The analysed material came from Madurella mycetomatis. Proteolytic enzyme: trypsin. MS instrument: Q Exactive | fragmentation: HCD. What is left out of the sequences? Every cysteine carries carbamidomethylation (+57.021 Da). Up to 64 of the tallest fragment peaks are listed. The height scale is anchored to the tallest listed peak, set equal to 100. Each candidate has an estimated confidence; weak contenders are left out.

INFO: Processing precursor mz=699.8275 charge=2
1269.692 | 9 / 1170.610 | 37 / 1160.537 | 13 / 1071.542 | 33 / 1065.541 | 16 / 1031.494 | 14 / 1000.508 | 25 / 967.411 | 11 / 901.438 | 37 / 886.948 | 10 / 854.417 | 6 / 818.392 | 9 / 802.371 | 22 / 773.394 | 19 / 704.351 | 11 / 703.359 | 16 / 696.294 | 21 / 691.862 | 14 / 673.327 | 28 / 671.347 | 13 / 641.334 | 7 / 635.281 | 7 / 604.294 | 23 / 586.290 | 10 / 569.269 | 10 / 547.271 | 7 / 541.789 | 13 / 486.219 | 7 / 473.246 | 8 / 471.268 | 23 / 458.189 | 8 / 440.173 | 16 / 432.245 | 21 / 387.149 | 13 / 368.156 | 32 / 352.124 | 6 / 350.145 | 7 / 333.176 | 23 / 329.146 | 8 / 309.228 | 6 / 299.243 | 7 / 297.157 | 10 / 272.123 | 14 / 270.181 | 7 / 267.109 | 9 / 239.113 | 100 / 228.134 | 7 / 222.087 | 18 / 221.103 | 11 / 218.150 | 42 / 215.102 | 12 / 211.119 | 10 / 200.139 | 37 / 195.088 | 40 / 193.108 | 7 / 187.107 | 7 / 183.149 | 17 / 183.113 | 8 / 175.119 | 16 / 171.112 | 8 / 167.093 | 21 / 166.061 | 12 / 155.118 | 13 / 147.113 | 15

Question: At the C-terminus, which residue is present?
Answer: Lysine, K.

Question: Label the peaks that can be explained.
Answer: b2 at 239.113 | y2 at 218.150 | y2-H2O at 200.139 | b3 at 368.156 | y6 at 604.294 | y3 at 333.176 | b7 at 696.294 | y4 at 432.245 | y7 at 703.359 | y1 at 147.113 | y11 at 1031.494 | internal GVD at 272.123 | internal DVGD at 387.149 | y12 at 1160.537 | b10 at 967.411 | b2-H2O at 221.103 | a2 at 211.119 | y8 at 818.392 | internal GGVD at 329.146 | y5 at 547.271 | b3-H2O at 350.145

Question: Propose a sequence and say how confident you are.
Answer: THEGGVDVGDVDAK
Estimated probability: 99%